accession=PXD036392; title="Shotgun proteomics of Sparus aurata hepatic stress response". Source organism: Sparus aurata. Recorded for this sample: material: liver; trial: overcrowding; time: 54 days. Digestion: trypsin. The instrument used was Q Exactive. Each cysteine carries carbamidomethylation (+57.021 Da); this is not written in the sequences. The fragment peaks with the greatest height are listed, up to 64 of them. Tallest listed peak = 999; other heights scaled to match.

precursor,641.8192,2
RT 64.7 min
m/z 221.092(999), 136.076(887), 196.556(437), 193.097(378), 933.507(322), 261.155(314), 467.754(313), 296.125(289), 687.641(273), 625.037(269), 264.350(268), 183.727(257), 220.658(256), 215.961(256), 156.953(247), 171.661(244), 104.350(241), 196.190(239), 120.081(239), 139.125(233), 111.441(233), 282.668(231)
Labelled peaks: 261.155 = y2 +NK | 933.507 = y8 | 221.092 = b2 +YG | 193.097 = a2 | 120.081 = immonium F | 136.076 = immonium Y
Interpretation: YGEPSEVFINK
Certainty: 0.90
Modifications: none
Precursor mass error: -0.2 ppm
Explained intensity: 42%
Organism: Sparus aurata
Observed mass: 1281.624 Da
Order taken from the database: Y1-G2, P4-I9, N10-K11